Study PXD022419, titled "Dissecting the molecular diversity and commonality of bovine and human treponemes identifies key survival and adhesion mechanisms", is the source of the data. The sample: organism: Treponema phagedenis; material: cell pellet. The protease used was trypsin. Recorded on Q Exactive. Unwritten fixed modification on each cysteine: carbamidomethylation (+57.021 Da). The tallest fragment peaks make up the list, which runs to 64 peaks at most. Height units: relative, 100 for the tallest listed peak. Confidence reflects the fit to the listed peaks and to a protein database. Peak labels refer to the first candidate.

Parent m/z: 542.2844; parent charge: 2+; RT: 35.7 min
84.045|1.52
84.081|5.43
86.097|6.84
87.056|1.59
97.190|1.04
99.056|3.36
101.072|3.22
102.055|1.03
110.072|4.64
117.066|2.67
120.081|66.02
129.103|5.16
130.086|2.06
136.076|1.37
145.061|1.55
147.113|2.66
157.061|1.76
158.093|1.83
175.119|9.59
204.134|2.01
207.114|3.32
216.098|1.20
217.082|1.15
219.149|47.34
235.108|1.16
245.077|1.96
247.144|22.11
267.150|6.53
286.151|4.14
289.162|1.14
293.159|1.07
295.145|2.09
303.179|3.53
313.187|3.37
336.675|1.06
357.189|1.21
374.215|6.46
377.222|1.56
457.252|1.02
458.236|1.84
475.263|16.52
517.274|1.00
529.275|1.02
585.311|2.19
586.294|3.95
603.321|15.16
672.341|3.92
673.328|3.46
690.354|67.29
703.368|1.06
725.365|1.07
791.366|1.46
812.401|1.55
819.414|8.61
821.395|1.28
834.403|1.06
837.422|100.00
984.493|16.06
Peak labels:
175.119 y1
303.179 y2
374.215 y3
475.263 y4
603.321 y5
690.354 y6
837.422 y7
984.493 y8
247.144 b2
158.093 y1-NH3
286.151 y2-NH3
357.189 y3-NH3
457.252 y4-H2O
458.236 y4-NH3
585.311 y5-H2O
586.294 y5-NH3
293.159 y5-H2O++
672.341 y6-H2O
673.328 y6-NH3
336.675 y6-H2O++
819.414 y7-H2O
219.149 a2
207.114 internal-FS-CO
216.098 internal-SQ
235.108 internal-FS
267.150 internal-FF-CO
295.145 internal-FF
84.045 Imm-Q-NH3
101.072 Imm-Q
120.081 Imm-F
Putative peptide: VFFSQTAQR
Confidence: 99%
Could also be: none
Mass error: +3.1 ppm; Explained intensity: 87%; Order not fixed by the main ion series: none